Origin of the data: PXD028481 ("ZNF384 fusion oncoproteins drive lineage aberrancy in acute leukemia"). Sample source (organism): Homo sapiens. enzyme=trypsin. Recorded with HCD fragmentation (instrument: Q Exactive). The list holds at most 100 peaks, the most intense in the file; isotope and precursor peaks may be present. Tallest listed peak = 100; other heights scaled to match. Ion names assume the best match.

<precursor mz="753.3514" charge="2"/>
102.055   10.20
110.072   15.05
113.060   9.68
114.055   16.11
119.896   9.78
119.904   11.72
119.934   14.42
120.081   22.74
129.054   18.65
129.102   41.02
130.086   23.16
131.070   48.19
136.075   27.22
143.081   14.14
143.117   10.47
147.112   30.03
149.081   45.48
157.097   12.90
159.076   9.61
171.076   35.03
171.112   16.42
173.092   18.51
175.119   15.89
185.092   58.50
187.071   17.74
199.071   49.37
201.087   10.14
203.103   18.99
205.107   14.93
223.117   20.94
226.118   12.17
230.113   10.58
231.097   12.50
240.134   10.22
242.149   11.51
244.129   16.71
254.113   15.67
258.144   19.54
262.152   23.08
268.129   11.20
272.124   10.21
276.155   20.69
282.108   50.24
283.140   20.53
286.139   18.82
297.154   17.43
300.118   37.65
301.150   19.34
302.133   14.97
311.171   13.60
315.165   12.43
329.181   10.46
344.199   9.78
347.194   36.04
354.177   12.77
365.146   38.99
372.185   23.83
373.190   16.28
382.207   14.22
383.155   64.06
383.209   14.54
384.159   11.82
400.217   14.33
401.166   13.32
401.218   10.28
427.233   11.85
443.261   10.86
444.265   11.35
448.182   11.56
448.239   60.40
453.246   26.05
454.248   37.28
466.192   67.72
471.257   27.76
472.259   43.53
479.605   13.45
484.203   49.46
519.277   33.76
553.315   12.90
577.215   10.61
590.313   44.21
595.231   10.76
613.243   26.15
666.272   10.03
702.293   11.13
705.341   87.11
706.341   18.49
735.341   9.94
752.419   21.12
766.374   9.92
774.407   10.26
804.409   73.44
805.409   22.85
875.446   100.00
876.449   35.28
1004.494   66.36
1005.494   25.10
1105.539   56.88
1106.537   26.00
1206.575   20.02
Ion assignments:
y1: 175.12
y2: 262.15
y3: 448.24
y8: 875.45
b2: 171.11
b3: 258.14
b4: 315.17
b5: 372.19
b3-18: 240.13
b4-18: 297.15
b5-18: 354.18
a2: 143.12
y8+i: 876.45
Proposed peptides:
1. LGSGGSGDGPSVSWSR, good, 90%
PTMs: none
Chemical formula: C62H96N20O24
Monoisotopic mass: 1504.6906 Da
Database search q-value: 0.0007
Protein: Centrosomal protein CCDC61 (CCDC61, Q9Y6R9)
Organism: Homo sapiens
Neutral mass: 1504.688 Da
Order taken from the database: L1-G2, S6-D8, G9-S13